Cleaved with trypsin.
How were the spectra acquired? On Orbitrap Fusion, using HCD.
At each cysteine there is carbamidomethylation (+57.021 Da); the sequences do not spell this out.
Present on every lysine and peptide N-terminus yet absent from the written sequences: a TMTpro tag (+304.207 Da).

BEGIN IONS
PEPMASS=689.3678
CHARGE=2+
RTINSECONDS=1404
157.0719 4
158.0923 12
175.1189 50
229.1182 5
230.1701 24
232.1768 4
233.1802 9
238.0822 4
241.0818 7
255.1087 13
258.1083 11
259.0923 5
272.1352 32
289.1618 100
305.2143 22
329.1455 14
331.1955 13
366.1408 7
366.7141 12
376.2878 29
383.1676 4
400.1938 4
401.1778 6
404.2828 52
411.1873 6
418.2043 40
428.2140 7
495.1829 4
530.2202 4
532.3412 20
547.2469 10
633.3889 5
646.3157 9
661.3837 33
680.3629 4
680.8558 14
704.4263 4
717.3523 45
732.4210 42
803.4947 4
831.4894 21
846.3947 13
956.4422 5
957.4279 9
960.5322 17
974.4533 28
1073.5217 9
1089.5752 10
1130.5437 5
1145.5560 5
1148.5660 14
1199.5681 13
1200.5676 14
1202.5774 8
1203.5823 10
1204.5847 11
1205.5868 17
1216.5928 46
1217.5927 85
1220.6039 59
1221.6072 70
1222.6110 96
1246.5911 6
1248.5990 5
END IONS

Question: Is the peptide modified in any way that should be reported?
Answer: The answer is no.

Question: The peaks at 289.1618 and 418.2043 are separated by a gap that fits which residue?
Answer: A residue mass of 129.0426, that of glutamate (E), matches the observed gap of 129.0425.

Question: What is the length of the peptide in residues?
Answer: It has 9 residues.

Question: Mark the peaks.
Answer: [(175.1189, "y1 +R"), (289.1618, "y2 +N"), (418.2043, "y3 +E"), (547.2469, "y4 +E"), (646.3157, "y5 +V"), (717.3523, "y6 +A"), (846.3947, "y7 +E"), (974.4533, "y8 +Q"), (404.2828, "b1 +V"), (532.3412, "b2 +Q"), (661.3837, "b3 +E"), (732.4210, "b4 +A"), (831.4894, "b5 +V"), (960.5322, "b6 +E"), (1089.5752, "b7 +E"), (158.0923, "y1-NH3"), (272.1352, "y2-NH3"), (400.1938, "y3-H2O"), (401.1778, "y3-NH3"), (530.2202, "y4-NH3"), (956.4422, "y8-H2O"), (957.4279, "y8-NH3"), (376.2878, "a1"), (633.3889, "a3"), (704.4263, "a4"), (803.4947, "a5"), (680.3629, "parent-H2O 2+"), (680.8558, "parent-NH3 2+"), (229.1182, "int. VE"), (241.0818, "int. EE-H2O"), (258.1083, "int. QE"), (259.0923, "int. EE"), (329.1455, "int. QEA"), (428.2140, "int. QEAV"), (305.2143, "cleaved tag")]

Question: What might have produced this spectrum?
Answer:
1. VQEAVEENR [confident, 99%]

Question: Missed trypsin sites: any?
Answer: Count: 0.

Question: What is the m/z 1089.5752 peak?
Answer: The ion observed at m/z 1089.5752 is b7. It represents the first 7 residues (VQEAVEE), charge 1+.

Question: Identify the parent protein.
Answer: Glycerol kinase (Gk, Q63060), residues 164 to 172.